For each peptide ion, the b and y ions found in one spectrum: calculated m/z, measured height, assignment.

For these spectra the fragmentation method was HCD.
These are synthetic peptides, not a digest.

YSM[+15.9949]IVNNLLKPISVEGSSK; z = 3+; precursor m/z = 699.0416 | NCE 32
mz 147.1128 abund 22 <y1>
mz 234.1448 abund 12 <y2>
mz 251.1026 abund 25 <b2>
mz 378.1983 abund 17 <y4>
mz 398.1380 abund 27 <b3>
mz 452.2427 abund 11 <y9++>
mz 507.2409 abund 14 <y5>
mz 511.2221 abund 8 <b4>
mz 516.2902 abund 11 <y10++>
mz 606.3093 abund 10 <y6>
mz 686.3958 abund 11 <y13++>
mz 693.3414 abund 17 <y7>
mz 743.4172 abund 28 <y14++>
mz 745.4078 abund 6 <b13++>
mz 792.9514 abund 60 <y15++>
mz 806.4254 abund 8 <y8>
mz 849.4935 abund 44 <y16++>
mz 903.4782 abund 100 <y9>
mz 923.0112 abund 39 <y17++>
mz 1031.5731 abund 25 <y10>
mz 1144.6572 abund 15 <y11>

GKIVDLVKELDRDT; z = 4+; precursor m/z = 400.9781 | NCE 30
mz 120.0655 abund 11 <y1>
mz 186.1237 abund 57 <b2>
mz 285.1884 abund 7 <b8+++>
mz 299.2078 abund 44 <b3>
mz 391.1936 abund 36 <y3>
mz 398.2762 abund 28 <b4>
mz 438.7247 abund 75 <y7++>
mz 488.2589 abund 53 <y8++>
mz 491.8002 abund 8 <b9++>
mz 506.2205 abund 39 <y4>
mz 513.3031 abund 40 <b5>
mz 602.3144 abund 23 <y10++>
mz 619.3046 abund 44 <y5>
mz 626.3872 abund 10 <b6>
mz 748.3472 abund 100 <y6>
mz 876.4421 abund 39 <y7>

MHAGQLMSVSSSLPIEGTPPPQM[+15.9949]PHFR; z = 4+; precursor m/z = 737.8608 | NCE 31
mz 175.1190 abund 8 <y1>
mz 269.1067 abund 7 <b2>
mz 278.6532 abund 1 <y4++>
mz 319.6576 abund 1 <b6++>
mz 322.1874 abund 3 <y2>
mz 340.1438 abund 4 <b3>
mz 352.1709 abund 1 <y5++>
mz 374.8553 abund 1 <y9+++>
mz 385.1778 abund 3 <b7++>
mz 397.1653 abund 1 <b4>
mz 428.6938 abund 4 <b8++>
mz 464.7265 abund 9 <y7++>
mz 478.2281 abund 2 <b9++>
mz 513.2529 abund 28 <y8++>
mz 521.7441 abund 8 <b10++>
mz 525.2238 abund 9 <b5>
mz 540.6048 abund 6 <y14+++>
mz 556.2991 abund 18 <y4>
mz 561.7793 abund 100 <y9++>
mz 578.2995 abund 1 <y15+++>
mz 612.3032 abund 4 <y10++>
mz 638.3079 abund 19 <b6>
mz 640.8138 abund 2 <y11++>
mz 665.3181 abund 1 <b13++>
mz 665.3315 abund 1 <y18+++>
mz 698.3543 abund 3 <y19+++>
mz 703.3344 abund 4 <y5>
mz 705.3351 abund 6 <y12++>
mz 761.8772 abund 1 <y13++>
mz 769.3484 abund 14 <b7>
mz 810.4036 abund 17 <y14++>
mz 831.3930 abund 2 <y6>
mz 856.3804 abund 11 <b8>
mz 866.9456 abund 1 <y15++>
mz 870.4332 abund 1 <y24+++>
mz 876.4187 abund 1 <b25+++>
mz 910.4616 abund 2 <y16++>
mz 925.4415 abund 2 <b26+++>
mz 928.4458 abund 13 <y7>
mz 955.4488 abund 8 <b9>
mz 997.4937 abund 2 <y18++>
mz 1025.4985 abund 19 <y8>
mz 1042.4808 abund 3 <b10>
mz 1090.5438 abund 1 <y20++>
mz 1122.5513 abund 36 <y9>
mz 1123.5508 abund 20 <b22++>
mz 1280.6205 abund 4 <y11>
mz 1329.6290 abund 6 <b13>
mz 1409.6631 abund 3 <y12>

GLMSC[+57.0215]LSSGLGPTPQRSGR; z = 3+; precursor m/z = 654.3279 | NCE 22
mz 171.1128 abund 12 <b2>
mz 175.1190 abund 3 <y1>
mz 302.1533 abund 7 <b3>
mz 389.1853 abund 7 <b4>
mz 478.2570 abund 9 <y9++>
mz 563.3098 abund 11 <y11++>
mz 606.8258 abund 17 <y12++>
mz 650.3419 abund 64 <y13++>
mz 662.3000 abund 4 <b6>
mz 706.8839 abund 32 <y14++>
mz 786.8992 abund 53 <y15++>
mz 830.4152 abund 100 <y16++>
mz 895.9354 abund 37 <y17++>

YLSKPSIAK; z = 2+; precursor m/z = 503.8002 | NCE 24
mz 147.1128 abund 15 <y1>
mz 218.1499 abund 10 <y2>
mz 277.1547 abund 40 <b2>
mz 331.2340 abund 1 <y3>
mz 364.1867 abund 6 <b3>
mz 365.7265 abund 18 <y7++>
mz 418.2660 abund 1 <y4>
mz 422.2686 abund 23 <y8++>
mz 430.7475 abund 1 <b8++>
mz 492.2816 abund 3 <b4>
mz 515.3188 abund 31 <y5>
mz 643.4138 abund 8 <y6>
mz 676.3665 abund 1 <b6>
mz 730.4457 abund 100 <y7>
mz 789.4505 abund 6 <b7>
mz 843.5298 abund 7 <y8>
mz 860.4876 abund 12 <b8>

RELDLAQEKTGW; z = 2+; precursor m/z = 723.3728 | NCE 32
mz 205.0972 abund 28 <y1>
mz 262.1186 abund 18 <y2>
mz 286.1510 abund 5 <b2>
mz 349.6952 abund 7 <b6++>
mz 363.1663 abund 11 <y3>
mz 399.2350 abund 5 <b3>
mz 413.7245 abund 3 <b7++>
mz 478.2458 abund 2 <b8++>
mz 491.2613 abund 24 <y4>
mz 514.2620 abund 74 <b4>
mz 542.2933 abund 5 <b9++>
mz 592.8171 abund 71 <b10++>
mz 620.3038 abund 9 <y5>
mz 621.3279 abund 32 <b11++>
mz 627.3461 abund 42 <b5>
mz 698.3832 abund 65 <b6>
mz 748.3624 abund 3 <y6>
mz 819.3995 abund 4 <y7>
mz 826.4418 abund 76 <b7>
mz 932.4836 abund 5 <y8>
mz 955.4843 abund 100 <b8>
mz 1047.5105 abund 1 <y9>
mz 1083.5793 abund 48 <b9>
mz 1184.6270 abund 2 <b10>
mz 1241.6484 abund 1 <b11>